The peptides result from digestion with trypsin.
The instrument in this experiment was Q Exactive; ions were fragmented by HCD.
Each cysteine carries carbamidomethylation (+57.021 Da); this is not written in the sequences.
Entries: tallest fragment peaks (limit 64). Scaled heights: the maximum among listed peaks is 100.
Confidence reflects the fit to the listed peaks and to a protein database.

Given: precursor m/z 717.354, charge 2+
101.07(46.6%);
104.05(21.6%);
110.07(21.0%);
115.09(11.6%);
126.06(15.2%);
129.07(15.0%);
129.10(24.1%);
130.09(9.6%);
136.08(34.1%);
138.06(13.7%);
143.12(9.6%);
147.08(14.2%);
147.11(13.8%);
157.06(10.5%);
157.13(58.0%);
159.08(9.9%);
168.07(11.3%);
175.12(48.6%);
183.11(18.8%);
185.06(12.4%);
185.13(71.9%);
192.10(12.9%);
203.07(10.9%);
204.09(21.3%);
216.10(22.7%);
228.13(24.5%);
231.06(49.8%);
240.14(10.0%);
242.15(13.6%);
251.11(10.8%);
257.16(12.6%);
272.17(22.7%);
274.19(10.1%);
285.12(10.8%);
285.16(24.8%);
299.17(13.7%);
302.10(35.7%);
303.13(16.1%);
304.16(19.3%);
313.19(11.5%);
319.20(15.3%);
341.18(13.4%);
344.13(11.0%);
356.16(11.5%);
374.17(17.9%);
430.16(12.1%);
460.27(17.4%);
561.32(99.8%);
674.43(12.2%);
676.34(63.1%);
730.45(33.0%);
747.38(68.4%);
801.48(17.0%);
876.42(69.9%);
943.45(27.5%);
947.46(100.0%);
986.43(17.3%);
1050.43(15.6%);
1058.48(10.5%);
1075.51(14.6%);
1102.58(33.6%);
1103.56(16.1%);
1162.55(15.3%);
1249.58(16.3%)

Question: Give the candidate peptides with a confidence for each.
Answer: LASSQAEADTWVR
Chance of being right: 99%

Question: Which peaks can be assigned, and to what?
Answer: 175.12 = y1, 274.19 = y2, 460.27 = y3, 561.32 = y4, 676.34 = y5, 747.38 = y6, 876.42 = y7, 947.46 = y8, 1162.55 = y10, 1249.58 = y11, 185.13 = b2, 257.16 = y2-NH3, 341.18 = b4-H2O, 157.13 = a2, 159.08 = int AS, 216.10 = int SQ, 303.13 = int SSQ, 374.17 = int ASSQ, 101.07 = immonium Q

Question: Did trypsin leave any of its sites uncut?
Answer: None present.

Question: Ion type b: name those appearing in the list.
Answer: b2.